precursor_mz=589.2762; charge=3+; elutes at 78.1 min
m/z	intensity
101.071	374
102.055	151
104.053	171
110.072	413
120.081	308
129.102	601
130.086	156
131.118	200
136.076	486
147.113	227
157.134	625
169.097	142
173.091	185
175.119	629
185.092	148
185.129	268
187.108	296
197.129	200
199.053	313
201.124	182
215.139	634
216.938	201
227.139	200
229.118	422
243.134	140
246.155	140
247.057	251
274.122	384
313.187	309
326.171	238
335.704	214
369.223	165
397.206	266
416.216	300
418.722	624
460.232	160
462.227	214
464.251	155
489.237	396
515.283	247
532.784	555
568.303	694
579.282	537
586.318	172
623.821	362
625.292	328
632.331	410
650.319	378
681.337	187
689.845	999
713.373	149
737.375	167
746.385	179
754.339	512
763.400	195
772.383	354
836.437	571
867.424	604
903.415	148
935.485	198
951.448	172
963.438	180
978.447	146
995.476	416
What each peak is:
175.119  y_1+ +R
335.704  y_5++
464.251  y_7++ +QE
532.784  y_8++ +H
568.303  y_9++ +A
632.331  y_10++ +Q
689.845  y_11++ +D
460.232  y_11+++
746.385  y_12++ +I
623.821  y_10-NH3++
681.337  y_11-NH3++
737.375  y_12-H2O++
247.057  a_2+
101.071  imm Q
102.055  imm E
104.053  imm M
110.072  imm H
Best hit: C(pyrocam)MIDQAHQEERPIR, likely, 70% or none of these, unlikely, 30%

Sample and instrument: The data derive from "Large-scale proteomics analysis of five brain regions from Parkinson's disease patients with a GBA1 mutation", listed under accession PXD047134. Material from Homo sapiens was analysed. Recorded for this sample: material: brain tissue; clinical group: idiopathic Parkinson's disease. The sample was digested using trypsin. Peptides were fragmented with HCD and the spectra were recorded on Q Exactive HF.